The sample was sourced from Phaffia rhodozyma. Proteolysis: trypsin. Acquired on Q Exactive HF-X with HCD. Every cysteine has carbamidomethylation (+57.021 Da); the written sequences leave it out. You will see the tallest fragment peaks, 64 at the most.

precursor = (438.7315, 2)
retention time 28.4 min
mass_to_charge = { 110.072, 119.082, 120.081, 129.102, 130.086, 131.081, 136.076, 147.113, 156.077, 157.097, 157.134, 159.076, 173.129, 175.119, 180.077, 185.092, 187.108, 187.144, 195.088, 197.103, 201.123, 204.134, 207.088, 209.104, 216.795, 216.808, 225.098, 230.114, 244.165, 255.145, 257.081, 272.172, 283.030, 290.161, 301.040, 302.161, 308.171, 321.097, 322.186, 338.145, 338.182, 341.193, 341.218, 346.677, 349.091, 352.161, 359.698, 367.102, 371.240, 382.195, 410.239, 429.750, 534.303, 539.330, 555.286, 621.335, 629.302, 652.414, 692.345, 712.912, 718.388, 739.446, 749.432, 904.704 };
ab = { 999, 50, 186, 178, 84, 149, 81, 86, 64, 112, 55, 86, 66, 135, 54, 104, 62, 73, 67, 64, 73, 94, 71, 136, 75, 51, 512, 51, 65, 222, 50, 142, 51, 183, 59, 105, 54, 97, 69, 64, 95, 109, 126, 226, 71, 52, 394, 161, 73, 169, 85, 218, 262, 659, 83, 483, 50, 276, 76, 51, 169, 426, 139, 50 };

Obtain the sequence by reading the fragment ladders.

The neutral mass of the precursor (m/z 438.7315, 2+) is 875.448 Da.

y series, C-terminal residue first, counted from water plus a proton (19.018):
y1 175.119: +156.101 = R
y2 272.172: +97.053 = P
y3 371.240: +99.068 = V
y4 534.303: +163.063 = Y
y5 621.335: +87.032 = S
y6 718.388: +97.053 = P
Remainder from the last y ion to MH+: 158.07 = perhaps A + S, or G + T (order unknown)

Result: [gap 158.07]PSYVPR, incomplete where a mass is shown.

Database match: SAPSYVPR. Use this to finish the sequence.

158.07: SA, 158.069 by calculation
Calculated mass 875.450 Da; observed 875.448 Da.

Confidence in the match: 99%
Marked peaks: a2 131.08, immonium Y 136.08, b2 159.08, y1 175.12, y2-NH3 255.15, y2 272.17, y6^2+ 359.70, y3 371.24, y4 534.30, y5 621.34, y6 718.39
Looks chimeric with: HSLPAVPR, 2+, precursor 438.76. Ions: b2 225.10, b3 338.18, y5 539.33, y6 652.41, y7 739.45